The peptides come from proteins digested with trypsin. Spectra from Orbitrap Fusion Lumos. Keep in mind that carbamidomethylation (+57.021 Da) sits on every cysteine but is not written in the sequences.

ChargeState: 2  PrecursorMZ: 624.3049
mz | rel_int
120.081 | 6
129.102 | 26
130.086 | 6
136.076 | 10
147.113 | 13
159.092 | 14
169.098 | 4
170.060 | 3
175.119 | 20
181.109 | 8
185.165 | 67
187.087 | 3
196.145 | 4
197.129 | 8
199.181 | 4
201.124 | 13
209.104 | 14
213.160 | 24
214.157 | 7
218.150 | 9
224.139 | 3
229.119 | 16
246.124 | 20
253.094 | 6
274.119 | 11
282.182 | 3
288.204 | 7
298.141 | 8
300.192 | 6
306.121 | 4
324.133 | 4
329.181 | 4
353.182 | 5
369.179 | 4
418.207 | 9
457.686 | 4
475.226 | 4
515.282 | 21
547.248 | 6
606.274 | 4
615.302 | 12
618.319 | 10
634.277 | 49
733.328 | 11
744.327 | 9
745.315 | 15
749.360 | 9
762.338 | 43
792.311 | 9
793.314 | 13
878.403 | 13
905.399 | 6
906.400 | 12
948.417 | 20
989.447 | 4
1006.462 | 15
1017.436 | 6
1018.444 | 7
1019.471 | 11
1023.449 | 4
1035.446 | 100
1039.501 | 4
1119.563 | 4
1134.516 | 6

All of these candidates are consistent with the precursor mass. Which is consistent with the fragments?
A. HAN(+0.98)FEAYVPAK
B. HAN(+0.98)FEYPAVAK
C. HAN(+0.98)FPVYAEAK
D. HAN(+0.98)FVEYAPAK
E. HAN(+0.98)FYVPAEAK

E. Number of matched b and y ions: 5 for A, 5 for B, 5 for C, 5 for D and 7 for E.

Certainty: near certain
Assignments:
m/z 120.081: imm. F
m/z 129.102: y(1)-18
m/z 130.086: y(1)-17
m/z 136.076: imm. Y
m/z 147.113: y(1)
m/z 181.109: a(2)
m/z 201.124: y(2)-17
m/z 209.104: b(2)
m/z 218.150: y(2)
m/z 306.121: b(3)-18
m/z 324.133: b(3)
m/z 329.181: y(3)-18
m/z 515.282: y(5)
m/z 615.302: precursor-18^2+
m/z 733.328: b(6)
m/z 1039.501: y(9)